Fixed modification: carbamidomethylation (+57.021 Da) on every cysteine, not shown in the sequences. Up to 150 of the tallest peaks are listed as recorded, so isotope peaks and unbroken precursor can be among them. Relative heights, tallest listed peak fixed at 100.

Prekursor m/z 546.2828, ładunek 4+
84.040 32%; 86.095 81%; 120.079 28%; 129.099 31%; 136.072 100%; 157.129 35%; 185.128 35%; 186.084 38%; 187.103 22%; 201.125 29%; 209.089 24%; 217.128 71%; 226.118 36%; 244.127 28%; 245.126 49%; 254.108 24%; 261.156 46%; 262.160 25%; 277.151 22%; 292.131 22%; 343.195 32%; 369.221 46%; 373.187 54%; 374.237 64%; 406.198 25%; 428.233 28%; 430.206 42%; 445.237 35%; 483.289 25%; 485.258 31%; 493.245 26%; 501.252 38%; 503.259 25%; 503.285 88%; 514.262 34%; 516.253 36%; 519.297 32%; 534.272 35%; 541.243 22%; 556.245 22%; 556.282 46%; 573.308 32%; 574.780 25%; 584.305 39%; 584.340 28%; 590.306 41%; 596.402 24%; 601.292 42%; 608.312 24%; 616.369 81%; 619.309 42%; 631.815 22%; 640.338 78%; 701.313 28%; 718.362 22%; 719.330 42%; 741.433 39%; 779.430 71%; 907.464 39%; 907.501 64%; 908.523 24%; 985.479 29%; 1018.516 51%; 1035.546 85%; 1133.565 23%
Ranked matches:
1. ALYPSSVGQPFQGAYLEINK (0.99)
Mods: none; Chemical formula: C101H152N24O30; Calculated mass: 2181.1106 Da; Precursor mass error: -3.9 ppm; Backbone bonds with an ion: 11 of 19; From protein: Unconventional myosin-Ib (MYO1B, O43795)
Interpreted peaks:
- imm(L/I), 86.095
- imm(F), 120.079
- b2, 185.128
- y2-NH3, 244.127
- y2, 261.156
- internal GAY, 292.131
- internal QPF, 373.187
- y3, 374.237
- internal YLE, 406.198
- internal GQPF, 430.206
- b4, 445.237
- y4, 503.285
- b5-H2O, 514.262
- b6-H2O, 601.292
- y5, 616.369
- b6, 619.309
- y11-NH3 2+, 631.815
- y11 2+, 640.338
- y6, 779.430
- y8, 907.501
- y9-NH3, 1018.516
- y9, 1035.546

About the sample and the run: The sample analysed here came from Homo sapiens. enzyme=trypsin. Acquired on TripleTOF 5600.